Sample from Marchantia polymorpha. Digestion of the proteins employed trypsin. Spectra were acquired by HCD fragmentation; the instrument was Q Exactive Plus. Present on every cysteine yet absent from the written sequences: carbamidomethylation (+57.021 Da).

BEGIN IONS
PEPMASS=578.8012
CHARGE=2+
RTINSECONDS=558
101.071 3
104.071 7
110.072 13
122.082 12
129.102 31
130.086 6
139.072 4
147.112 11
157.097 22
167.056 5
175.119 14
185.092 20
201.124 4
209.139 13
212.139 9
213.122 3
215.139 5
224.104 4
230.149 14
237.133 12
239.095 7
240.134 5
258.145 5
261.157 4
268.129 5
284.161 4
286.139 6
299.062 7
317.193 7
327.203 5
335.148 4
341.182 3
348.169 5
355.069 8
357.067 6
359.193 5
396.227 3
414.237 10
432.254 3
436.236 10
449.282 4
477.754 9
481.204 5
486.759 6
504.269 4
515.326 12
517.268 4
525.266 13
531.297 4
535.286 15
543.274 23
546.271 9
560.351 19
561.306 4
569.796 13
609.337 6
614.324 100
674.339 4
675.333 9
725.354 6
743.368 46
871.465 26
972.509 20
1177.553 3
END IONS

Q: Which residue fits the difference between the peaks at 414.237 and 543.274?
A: The difference is 129.037, which corresponds to glutamate (E), residue mass 129.043.

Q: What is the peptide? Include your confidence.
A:
* SPTKEPAEAAR, very high, 99%

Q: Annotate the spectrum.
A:
y6	614.324
y7	743.368
y8	871.465
b5	543.274
a2	157.097
b2	185.092
y9	972.509
y10(2+)	535.286
internal TK	230.149
y1	175.119
parent-H2O(2+)	569.796
b5-H2O	525.266
y8(2+)	436.236
b4	414.237
internal TK-H2O	212.139
y9-H2O(2+)	477.754
y3	317.193
y9(2+)	486.759
y7-H2O	725.354
b3	286.139
internal TKE	359.193
b3-H2O	268.129
internal PTK	327.203
a3	258.145
y5	517.268
internal TKE-H2O	341.182
b4-H2O	396.227

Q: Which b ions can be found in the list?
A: b2, b3, b4 and b5.

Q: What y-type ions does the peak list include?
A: y1, y3, y5, y6, y7, y8, y9 and y10.